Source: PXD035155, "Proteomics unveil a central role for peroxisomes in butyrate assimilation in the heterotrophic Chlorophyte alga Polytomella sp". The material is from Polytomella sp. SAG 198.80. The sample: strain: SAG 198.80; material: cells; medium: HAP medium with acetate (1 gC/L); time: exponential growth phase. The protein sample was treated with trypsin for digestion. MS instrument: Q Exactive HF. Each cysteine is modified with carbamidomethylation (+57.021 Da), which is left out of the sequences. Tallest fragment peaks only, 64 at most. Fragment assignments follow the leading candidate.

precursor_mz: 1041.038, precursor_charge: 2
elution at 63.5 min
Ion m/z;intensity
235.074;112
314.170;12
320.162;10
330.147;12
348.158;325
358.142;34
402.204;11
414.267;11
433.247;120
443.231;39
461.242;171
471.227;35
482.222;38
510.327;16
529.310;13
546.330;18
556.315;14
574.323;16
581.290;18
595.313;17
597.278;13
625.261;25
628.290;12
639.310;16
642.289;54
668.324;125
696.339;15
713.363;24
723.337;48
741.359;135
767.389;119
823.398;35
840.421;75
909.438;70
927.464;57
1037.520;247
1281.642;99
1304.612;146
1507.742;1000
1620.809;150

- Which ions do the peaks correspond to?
  482.22 = y4 | 581.29 = y5 +V | 668.32 = y6 +S | 767.39 = y7 +V | 1037.52 = y10 +GNV | 1281.64 = y12 +MI | 1507.74 = y14 +PE | 1620.81 = y15 +I | 235.07 = b2 +SM[Oxidation] | 348.16 = b3 +L | 461.24 = b4 +I | 574.32 = b5 +I | 330.15 = b3-H2O | 443.23 = b4-H2O | 510.33 = b5-CH4SO | 556.32 = b5-H2O | 320.16 = a3 | 433.25 = a4 | 546.33 = a5 | 358.14 = int(PEM) | 471.23 = int(IPEM) | 642.29 = int(PEMIGN)

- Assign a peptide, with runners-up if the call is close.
  SM[Oxidation]LIIPEMIGNVVSVYN[Deamidated]GK (prob. 90%)

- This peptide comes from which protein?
  40S ribosomal protein S15 (PPAR00522_LOCUS2500, A0A7S0UPX5, Polytomella parva), residues 93 to 111.

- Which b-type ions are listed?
  b2, b3, b4 and b5.

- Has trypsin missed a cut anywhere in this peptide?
  Count: 0.